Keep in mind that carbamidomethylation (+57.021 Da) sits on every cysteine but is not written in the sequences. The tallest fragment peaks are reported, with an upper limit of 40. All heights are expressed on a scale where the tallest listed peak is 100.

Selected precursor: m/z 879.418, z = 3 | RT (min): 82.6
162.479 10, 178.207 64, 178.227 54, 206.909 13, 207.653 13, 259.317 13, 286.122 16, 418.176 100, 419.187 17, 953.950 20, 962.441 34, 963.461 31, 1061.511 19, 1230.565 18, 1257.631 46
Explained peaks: 418.18 y4, 962.44 b8, 1257.63 b11, 286.12 internal PGM
Proposed peptide: HGGYK[GG]FSAPVVPSSFNFGGPAPGMN
Match confidence: possible
Neutral mass: 2635.232 Da

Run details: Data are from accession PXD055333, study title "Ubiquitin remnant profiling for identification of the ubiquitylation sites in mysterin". Sample source (organism): Homo sapiens. The sample: strain: HEK293T; material: cells; genotype: mysterin RING finger and RZ finger mutant (H4014N/H4509A) overexpression; extract: K-ε-GG ubiquitin remnant peptide enrichment. Digestion protease: trypsin. Instrument: Orbitrap Fusion Lumos, HCD.